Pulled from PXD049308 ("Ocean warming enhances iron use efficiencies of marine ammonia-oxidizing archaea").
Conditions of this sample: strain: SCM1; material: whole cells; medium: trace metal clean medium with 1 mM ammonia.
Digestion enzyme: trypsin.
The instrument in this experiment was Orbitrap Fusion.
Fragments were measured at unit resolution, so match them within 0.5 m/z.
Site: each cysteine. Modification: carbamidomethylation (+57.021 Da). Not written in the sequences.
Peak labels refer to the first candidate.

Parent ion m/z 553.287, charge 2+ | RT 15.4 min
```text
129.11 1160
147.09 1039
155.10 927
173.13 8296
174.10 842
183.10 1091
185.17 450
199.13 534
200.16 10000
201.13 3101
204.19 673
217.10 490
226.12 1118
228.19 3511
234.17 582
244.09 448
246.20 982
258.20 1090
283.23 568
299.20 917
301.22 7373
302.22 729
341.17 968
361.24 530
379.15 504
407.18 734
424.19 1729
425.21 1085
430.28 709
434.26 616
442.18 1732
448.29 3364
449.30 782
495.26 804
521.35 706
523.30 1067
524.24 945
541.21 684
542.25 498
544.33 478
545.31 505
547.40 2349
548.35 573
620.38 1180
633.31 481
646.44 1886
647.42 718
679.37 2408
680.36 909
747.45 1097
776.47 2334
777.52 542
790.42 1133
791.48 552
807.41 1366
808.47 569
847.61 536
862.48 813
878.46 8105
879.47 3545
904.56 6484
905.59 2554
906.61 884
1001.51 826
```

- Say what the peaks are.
  y1-18 (129.11), y1 (147.09), a2 (200.16), b2 (228.19), y2 (246.20), b3 (299.20), y3 (361.24), parent-18(2+) (544.33), y6 (679.37), y6 M+1 (680.36), y7-17 (790.42), y7-17 M+1 (791.48), y7 (807.41), y7 M+1 (808.47), y8 (878.46), y8 M+1 (879.47)

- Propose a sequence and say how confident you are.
    NIAQGNFDVK - 0.98